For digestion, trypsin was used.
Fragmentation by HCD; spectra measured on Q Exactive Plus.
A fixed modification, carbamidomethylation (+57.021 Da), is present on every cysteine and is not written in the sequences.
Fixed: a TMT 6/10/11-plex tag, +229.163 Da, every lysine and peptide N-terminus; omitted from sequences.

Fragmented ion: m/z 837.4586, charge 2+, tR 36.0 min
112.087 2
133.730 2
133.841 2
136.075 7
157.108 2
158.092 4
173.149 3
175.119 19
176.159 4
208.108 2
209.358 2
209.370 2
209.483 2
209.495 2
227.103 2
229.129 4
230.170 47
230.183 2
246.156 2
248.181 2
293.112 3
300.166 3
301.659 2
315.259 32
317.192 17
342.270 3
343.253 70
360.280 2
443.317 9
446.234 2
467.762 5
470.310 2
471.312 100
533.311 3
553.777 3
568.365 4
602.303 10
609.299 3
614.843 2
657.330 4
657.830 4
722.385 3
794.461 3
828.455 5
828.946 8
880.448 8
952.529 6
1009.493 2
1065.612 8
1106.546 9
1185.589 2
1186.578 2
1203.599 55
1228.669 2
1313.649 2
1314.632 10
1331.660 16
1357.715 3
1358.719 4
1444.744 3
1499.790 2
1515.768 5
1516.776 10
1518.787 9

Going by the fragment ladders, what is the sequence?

The neutral mass calculated from the precursor m/z 837.4586 and charge 2+ is 1672.903 Da.

Starting from water plus a proton (19.018), the y series reads from the C-terminus:
y1 175.119: +156.101 = R
y2 246.156: +71.037 = A
y3 317.192: +71.036 = A
y4 446.234: +129.042 = E
y5 609.299: +163.065 = Y
y6 722.385: +113.086 = L/I
y8 880.448: +158.063 = possibly A + S, or G + T (order not shown)
y9 1009.493: +129.045 = E
y10 1106.546: +97.053 = P
y11 1203.599: +97.053 = P
y12 1331.660: +128.061 = Q
From the final y ion to the whole peptide (MH+): 342.25 = L/I with the terminal +229.16

b series, reading in from the N-terminus, initial value a proton (1.007):
b1 343.253: +342.246 = L/I with the terminal +229.16
b2 471.312: +128.059 = Q
b3 568.365: +97.053 = P
b5 794.461: +226.096 = possibly E + P (order not shown)
b7 952.529: +158.068 = possibly A + S, or G + T (order not shown)
b8 1065.612: +113.083 = L/I
b9 1228.669: +163.057 = Y
b10 1357.715: +129.046 = E
b12 1499.790: +142.075 = a mass that would fit A + A
Remaining mass between the last b ion and MH+ - H2O: 156.11 = R

That gives LQPPE[158.068]LYEAAR; these steps do not settle the rest. Any L could be I.

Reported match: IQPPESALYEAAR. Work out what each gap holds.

The gap of 158.068 is SA, calculated 158.069.
The whole peptide comes to 1672.899 Da, against 1672.903 measured.

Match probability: 0.99
Annotation: 112.087 (immonium R-NH3), 136.075 (immonium Y), 157.108 (y1-H2O), 158.092 (y1-NH3), 175.119 (y1), 227.103 (internal PE), 229.129 (y2-NH3), 230.170 (tag ion), 246.156 (y2), 293.112 (internal YE), 300.166 (y3-NH3), 315.259 (a1), 317.192 (y3), 343.253 (b1), 443.317 (a2), 446.234 (y4), 471.312 (b2), 553.777 (y10^2), 568.365 (b3), 602.303 (y11^2), 609.299 (y5), 657.330 (y12-H2O^2), 657.830 (y12-H2O^2 M+1), 722.385 (y6), 794.461 (b5), 828.455 (p-H2O^2), 828.946 (p-NH3^2), 880.448 (y8), 952.529 (b7), 1009.493 (y9), 1065.612 (b8), 1106.546 (y10), 1185.589 (y11-H2O), 1186.578 (y11-NH3), 1203.599 (y11), 1228.669 (b9), 1313.649 (y12-H2O), 1314.632 (y12-NH3), 1331.660 (y12), 1357.715 (b10), 1358.719 (b10 M+1), 1499.790 (b12)